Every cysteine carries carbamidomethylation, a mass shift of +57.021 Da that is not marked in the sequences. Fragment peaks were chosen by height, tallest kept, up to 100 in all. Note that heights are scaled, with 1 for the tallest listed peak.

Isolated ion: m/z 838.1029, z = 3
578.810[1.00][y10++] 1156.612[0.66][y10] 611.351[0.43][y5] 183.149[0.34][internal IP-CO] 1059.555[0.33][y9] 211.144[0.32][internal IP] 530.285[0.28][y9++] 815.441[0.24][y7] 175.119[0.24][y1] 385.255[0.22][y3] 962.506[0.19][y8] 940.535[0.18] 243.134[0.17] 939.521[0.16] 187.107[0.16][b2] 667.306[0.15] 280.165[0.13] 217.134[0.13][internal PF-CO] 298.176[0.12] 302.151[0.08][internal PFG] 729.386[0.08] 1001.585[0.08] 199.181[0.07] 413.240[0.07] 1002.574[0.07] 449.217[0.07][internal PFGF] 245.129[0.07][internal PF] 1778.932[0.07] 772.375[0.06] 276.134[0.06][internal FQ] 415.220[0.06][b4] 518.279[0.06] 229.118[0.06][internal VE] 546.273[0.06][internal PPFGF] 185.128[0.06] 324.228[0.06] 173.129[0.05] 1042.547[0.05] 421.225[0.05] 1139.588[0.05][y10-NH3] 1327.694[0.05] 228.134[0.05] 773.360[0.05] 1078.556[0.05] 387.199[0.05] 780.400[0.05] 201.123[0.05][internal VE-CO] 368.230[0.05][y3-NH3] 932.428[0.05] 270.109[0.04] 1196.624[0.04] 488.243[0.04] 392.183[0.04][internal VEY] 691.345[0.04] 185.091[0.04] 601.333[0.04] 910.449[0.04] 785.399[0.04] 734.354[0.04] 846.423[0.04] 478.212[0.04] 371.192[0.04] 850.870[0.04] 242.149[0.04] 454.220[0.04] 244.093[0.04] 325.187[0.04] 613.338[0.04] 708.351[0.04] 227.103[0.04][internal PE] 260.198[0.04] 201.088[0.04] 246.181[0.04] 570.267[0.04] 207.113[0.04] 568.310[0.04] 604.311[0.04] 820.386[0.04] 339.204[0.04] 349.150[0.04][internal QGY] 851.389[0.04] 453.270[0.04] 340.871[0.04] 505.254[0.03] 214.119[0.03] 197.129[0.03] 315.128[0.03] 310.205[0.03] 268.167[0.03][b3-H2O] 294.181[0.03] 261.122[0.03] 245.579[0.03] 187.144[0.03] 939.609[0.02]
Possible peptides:
  SVVEYFQGYLGIPPFGFPEPLR [0.90]
Elemental formula: C123H174N26O31
Error: +1.2 ppm
Share of listed intensity explained: 59%
Bond coverage: 9 of 21
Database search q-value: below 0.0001
Protein: Lipoyl-binding domain-containing protein (PTTT1_LOCUS31707, A0A8J9SCE2)
Taxon: Phaeodactylum tricornutum
Stretches of unproven order: S1-V2, V3-E4, Y5-I12, G16-F17, P18-E19, P20-L21

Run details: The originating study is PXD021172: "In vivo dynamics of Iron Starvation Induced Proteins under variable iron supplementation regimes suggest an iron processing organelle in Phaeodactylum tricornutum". The sample material stems from Phaeodactylum tricornutum. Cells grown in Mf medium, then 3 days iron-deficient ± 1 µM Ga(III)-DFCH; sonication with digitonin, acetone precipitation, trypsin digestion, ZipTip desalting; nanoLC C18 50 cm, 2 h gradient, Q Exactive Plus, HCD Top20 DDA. Conditions of this sample: material: cells. The digestion used trypsin. Instrument | Q Exactive Plus.